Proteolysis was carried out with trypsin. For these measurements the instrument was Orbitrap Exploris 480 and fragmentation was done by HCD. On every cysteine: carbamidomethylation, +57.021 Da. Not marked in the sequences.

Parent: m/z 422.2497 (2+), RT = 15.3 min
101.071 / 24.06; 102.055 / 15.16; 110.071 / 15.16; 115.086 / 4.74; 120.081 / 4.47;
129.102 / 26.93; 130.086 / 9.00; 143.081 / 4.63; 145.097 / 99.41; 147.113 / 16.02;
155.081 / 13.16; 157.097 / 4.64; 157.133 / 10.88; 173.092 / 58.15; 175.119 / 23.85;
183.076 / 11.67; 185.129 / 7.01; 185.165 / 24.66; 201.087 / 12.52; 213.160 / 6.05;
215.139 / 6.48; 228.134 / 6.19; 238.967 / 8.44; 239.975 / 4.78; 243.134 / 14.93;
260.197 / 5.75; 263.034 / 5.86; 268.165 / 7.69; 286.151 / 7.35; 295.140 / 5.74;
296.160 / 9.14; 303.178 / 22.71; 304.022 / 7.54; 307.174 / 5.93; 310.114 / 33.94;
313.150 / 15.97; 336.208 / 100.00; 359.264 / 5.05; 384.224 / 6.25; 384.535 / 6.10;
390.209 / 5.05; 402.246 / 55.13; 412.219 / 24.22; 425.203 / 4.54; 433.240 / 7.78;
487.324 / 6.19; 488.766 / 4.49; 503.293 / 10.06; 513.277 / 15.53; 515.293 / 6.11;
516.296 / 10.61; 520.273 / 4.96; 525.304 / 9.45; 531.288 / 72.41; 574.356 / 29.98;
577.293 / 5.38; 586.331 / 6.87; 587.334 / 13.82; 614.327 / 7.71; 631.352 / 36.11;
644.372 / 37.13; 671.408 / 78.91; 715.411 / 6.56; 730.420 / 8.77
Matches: {"TAPSQVLK": "99%"}
Modifications: none
Elemental formula: C37H66N10O12
Theoretical neutral mass: 842.4862 Da
Mass error: -1.6 ppm
Matched intensity: 46%
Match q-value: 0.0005
Measured neutral mass: 842.485 Da
Order not fixed by the main ion series: T1-A2
Fragment ions:
imm. Q	101.071
y1-18	129.102
y1-17	130.086
a2	145.097
y1	147.113
b2-18	155.081
b2	173.092
y2	260.197
PSQ-18 internal	295.140
PSQ internal	313.150
y6(2+)	336.208
y3	359.264
PSQV internal	412.219
y4	487.324
PSQVL internal	525.304
y5	574.356
y6	671.408